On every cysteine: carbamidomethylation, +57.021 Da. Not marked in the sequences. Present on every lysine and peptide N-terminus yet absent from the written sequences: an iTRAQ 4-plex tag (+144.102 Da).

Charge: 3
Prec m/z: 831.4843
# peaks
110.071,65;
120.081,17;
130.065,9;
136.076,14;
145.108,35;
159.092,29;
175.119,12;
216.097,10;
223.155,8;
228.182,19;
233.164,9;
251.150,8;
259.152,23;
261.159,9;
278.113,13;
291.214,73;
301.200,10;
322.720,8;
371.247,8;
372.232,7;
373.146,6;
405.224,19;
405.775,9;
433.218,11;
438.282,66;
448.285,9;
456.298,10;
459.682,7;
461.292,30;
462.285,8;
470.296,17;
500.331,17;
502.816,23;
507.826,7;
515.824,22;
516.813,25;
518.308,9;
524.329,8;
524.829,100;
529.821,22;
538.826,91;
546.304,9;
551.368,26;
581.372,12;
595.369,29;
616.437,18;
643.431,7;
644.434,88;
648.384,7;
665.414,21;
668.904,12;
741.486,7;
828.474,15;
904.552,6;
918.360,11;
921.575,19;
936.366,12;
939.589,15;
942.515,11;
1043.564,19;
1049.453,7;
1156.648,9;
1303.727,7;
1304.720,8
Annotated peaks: 291.214 y1 +K, 438.282 y2 +F, 551.368 y3 +L, 665.414 y4 +N, 828.474 y5 +Y, 942.515 y6 +N, 1043.564 y7 +T, 1156.648 y8 +L, 1303.727 y9 +F, 259.152 b1 +N, 372.232 b2 +L, 644.434 b3 +K, 322.720 b3^2, 741.486 b4 +P, 371.247 b4^2, 939.589 b6 +PT, 470.296 b6^2, 538.826 b7^2 +H, 595.369 b8^2 +L, 668.904 b9^2 +F, 648.384 y4-NH3, 921.575 b6-H2O, 461.292 b6-H2O^2, 529.821 b7-H2O^2, 616.437 a3, 216.097 internal TN, 223.155 internal HL-CO, 233.164 internal LF-CO, 251.150 internal HL, 261.159 internal LF, 278.113 internal NY, 433.218 internal PPTH, 546.304 internal PPTHL, 110.071 H immonium, 120.081 F immonium, 136.076 Y immonium, 145.108 intact tag, 1304.720 y9 M+1
Matches:
1. NLKPPTHLFLTNYNLFK, probability 99%
Mods: only the fixed ones | Elemental formula: C111[13C]9H186N27[15N]3O27 | Organism: Mus musculus | Precursor neutral mass: 2491.431 Da | Stretches of unproven order: P5-T6

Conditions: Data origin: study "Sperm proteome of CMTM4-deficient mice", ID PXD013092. Organism: Mus musculus. The sample: material: sperm; itraq mix: Cmtm4 knockout and wild type. Enzyme: trypsin. Source instrument: Q Exactive.